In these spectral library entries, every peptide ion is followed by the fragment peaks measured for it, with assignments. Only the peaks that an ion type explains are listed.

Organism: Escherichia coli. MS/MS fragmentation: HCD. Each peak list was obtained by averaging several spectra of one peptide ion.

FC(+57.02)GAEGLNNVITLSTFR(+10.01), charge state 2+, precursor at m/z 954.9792
(102.055, 7) E immonium, (120.081, 100) F immonium, (133.043, 7) C(cam) immonium,
(185.127, 25) y1, (289.096, 22) int(C(+57.02)GA), (308.105, 13) b2,
(332.195, 5) y2, (365.127, 20) b3, (418.138, 5) int(C(+57.02)GAE),
(433.242, 6) y3, (520.274, 15) y4, (633.358, 9) y5,
(734.406, 22) y6, (847.490, 18) y7, (946.559, 10) y8,
(1060.600, 26) y9
Estimated confidence: 99%

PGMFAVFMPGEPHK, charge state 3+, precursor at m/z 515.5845
(110.072, 7) H immonium, (120.081, 100) F immonium, (129.102, 12) y1-H2O,
(130.086, 8) y1-NH3, (143.118, 4) int(AV-CO), (147.113, 13) y1,
(155.082, 16) b2, (171.113, 4) int(AV), (199.108, 7) int(EP-CO),
(207.124, 6) int(PH-CO), (227.103, 5) int(EP), (235.119, 23) int(PH),
(266.161, 4) y2-H2O, (284.172, 8) y2, (286.122, 13) b3,
(332.675, 6) y6²⁺, (363.213, 9) y3-H2O, (381.178, 3) int(PGEP),
(381.224, 36) y3, (405.194, 6) a4, (433.190, 11) b4,
(476.232, 7) a5, (504.227, 31) b5, (518.235, 8) int(PGEPH),
(567.288, 13) y5, (603.296, 26) b6, (646.331, 6) y6-H2O,
(664.341, 65) y6, (722.372, 4) a7, (750.362, 9) b7,
(795.382, 5) y7
Estimated confidence: 99%

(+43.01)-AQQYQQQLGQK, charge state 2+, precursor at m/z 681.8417
(129.103, 70) y1-H2O, (130.087, 41) y1-NH3, (136.076, 62) Y immonium,
(147.113, 77) y1, (186.088, 18) int(GQ), (226.083, 21) b2-NH3,
(243.109, 64) b2, (257.125, 66) int(QQ), (258.146, 22) y2-NH3,
(292.130, 35) int(QY), (299.172, 13) int(QLG), (315.167, 16) y3-NH3,
(332.193, 100) y3, (371.167, 27) b3, (385.182, 15) int(QQQ),
(420.190, 26) int(QQY), (445.278, 68) y4, (534.231, 16) b4,
(548.247, 18) int(QQYQ), (556.314, 24) y5-NH3, (684.372, 39) y6-NH3,
(701.400, 42) y6, (812.428, 49) y7-NH3, (829.453, 41) y7,
(992.517, 64) y8, (1103.553, 25) y9-NH3, (1120.567, 21) y9
Estimated confidence: 99%

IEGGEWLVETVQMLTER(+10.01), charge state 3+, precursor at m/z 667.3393
(101.071, 24) Q immonium, (102.055, 45) E immonium, (104.053, 11) M immonium,
(159.091, 63) W immonium, (173.128, 29) int(TV-CO), (185.127, 97) y1,
(185.165, 13) int(LV-CO), (201.123, 31) int(TV), (213.159, 11) int(LV),
(215.139, 50) a2, (228.134, 20) int(VQ), (229.118, 21) int(VE),
(243.133, 31) b2, (260.106, 11) int(QM), (272.175, 18) int(WL-CO),
(300.155, 11) b3, (300.170, 19) int(WL), (314.169, 18) y2,
(316.129, 14) int(EW), (329.181, 13) a4, (357.176, 12) b4,
(373.133, 12) int(EGGE), (385.197, 12) y6-H2O²⁺, (415.216, 50) y3,
(430.171, 15) int(GGEW), (644.302, 15) a6, (654.286, 15) b6-H2O,
(659.341, 71) y5, (672.297, 42) b6, (769.386, 20) y6-H2O,
(770.373, 28) y6-NH3, (785.380, 24) b7, (787.399, 100) y6,
(886.467, 31) y7, (987.514, 37) y8, (1098.542, 12) y9-H2O,
(1116.557, 32) y9, (1215.623, 13) y10
Estimated confidence: 99%

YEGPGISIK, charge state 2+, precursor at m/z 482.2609
(129.102, 22) y1-H2O, (130.087, 12) y1-NH3, (136.076, 100) Y immonium,
(147.113, 21) y1, (265.118, 40) a2, (293.114, 9) b2,
(347.228, 14) y3, (614.384, 5) y6, (671.410, 36) y7,
(800.455, 7) y8
Estimated confidence: 99%